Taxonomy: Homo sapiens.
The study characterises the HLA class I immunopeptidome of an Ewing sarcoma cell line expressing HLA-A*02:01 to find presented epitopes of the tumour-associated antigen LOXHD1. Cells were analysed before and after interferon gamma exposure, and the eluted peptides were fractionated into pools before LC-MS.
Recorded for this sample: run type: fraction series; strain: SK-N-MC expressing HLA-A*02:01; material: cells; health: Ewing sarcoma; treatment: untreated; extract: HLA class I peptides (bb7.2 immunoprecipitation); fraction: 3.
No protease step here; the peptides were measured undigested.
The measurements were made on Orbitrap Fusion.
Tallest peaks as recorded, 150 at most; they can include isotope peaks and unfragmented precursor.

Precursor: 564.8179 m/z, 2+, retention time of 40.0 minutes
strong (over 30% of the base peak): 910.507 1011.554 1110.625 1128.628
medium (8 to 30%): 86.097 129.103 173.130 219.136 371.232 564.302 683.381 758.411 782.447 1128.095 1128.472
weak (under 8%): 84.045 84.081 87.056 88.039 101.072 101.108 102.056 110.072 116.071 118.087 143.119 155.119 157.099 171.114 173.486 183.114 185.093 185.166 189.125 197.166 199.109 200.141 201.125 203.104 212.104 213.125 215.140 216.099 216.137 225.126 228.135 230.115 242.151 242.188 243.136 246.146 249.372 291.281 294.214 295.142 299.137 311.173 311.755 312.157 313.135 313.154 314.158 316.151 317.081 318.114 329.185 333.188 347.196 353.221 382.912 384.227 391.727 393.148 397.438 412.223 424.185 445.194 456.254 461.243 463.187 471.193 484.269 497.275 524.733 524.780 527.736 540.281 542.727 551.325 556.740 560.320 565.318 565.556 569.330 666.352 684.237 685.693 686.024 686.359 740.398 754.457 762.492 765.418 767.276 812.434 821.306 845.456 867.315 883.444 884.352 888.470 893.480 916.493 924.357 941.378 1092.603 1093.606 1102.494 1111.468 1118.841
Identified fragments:
118.087: y1
219.136: y2
347.196: y3
758.411: y7
242.188: b2
371.232: b3
569.330: b5
683.381: b6
782.447: b7
391.727: b7++
910.507: b8
1011.554: b9
201.125: y2-H2O
329.185: y3-H2O
740.398: y7-H2O
353.221: b3-H2O
551.325: b5-H2O
666.352: b6-NH3
333.188: b6-H2O++
765.418: b7-NH3
893.480: b8-NH3
497.275: b9-H2O++
101.108: a1
754.457: a7
1128.628: precursor
295.142: int PTN-H2O
313.154: int PTN
412.223: int PTNV
540.281: int PTNVQ
84.045: immonium E-H2O
84.081: immonium K-NH3
86.097: immonium L/I
87.056: immonium N
101.072: immonium Q
102.056: immonium E
314.158: int PTN isotope
Candidates:
- KLEPTNVQTV (prob. 99%)
PTMs: none
Molecular formula: C49H85N13O17
Monoisotopic mass: 1127.6186 Da
Precursor error: +2.3 ppm
Matched intensity: 55%
Species: Homo sapiens
Neutral mass: 1127.621 Da
Order not fixed by the main ion series: K1-L2, P4-T5